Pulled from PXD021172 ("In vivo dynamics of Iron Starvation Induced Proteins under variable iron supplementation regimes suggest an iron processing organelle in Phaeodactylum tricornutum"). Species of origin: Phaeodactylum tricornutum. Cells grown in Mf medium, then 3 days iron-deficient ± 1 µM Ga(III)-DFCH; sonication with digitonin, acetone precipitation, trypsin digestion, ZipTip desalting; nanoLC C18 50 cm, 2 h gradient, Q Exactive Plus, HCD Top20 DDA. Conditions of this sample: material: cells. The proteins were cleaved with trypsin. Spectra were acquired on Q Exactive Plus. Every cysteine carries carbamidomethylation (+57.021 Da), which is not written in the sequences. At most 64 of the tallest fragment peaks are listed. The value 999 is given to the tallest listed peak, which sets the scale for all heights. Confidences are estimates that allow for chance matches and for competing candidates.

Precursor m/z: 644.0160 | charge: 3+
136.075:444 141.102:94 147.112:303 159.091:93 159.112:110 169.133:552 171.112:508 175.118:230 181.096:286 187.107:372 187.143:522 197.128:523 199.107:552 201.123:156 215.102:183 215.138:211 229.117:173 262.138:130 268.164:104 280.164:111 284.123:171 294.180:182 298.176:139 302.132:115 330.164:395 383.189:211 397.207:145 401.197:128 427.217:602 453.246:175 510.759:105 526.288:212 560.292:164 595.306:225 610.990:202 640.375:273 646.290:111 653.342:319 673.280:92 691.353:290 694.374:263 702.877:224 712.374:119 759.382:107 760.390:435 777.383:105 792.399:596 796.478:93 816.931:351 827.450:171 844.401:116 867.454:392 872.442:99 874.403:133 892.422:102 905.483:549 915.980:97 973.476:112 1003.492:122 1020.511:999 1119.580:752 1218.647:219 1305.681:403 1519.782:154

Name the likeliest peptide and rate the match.
VPTIDVSVVDLTCRLDK - firm, 99%

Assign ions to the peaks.
147.11 -> y1, 159.11 -> int. VS-CO, 169.13 -> a2, 171.11 -> int. PT-CO, 181.10 -> int. PT-H2O, 187.11 -> int. VS, 187.14 -> int. TI-CO, 197.13 -> b2, 199.11 -> int. PT, 201.12 -> int. ID-CO, 215.10 -> int. DV, 215.14 -> int. TI, 229.12 -> int. ID, 262.14 -> y2, 280.16 -> b3-H2O, 284.12 -> int. DVS-H2O, 298.18 -> b3, 302.13 -> int. DVS, 330.16 -> int. TID, 427.22 -> int. PTID, 453.25 -> y7++, 510.76 -> y8++, 526.29 -> b5, 560.29 -> y9++, 610.99 -> y16+++, 653.34 -> y11++, 691.35 -> y5, 694.37 -> b7-H2O, 702.88 -> y12++, 760.39 -> y13++, 792.40 -> y6, 816.93 -> y14++, 867.45 -> y15++, 905.48 -> y7, 915.98 -> y16++, 1003.49 -> y8-NH3, 1020.51 -> y8, 1119.58 -> y9, 1218.65 -> y10, 1305.68 -> y11, 1519.78 -> y13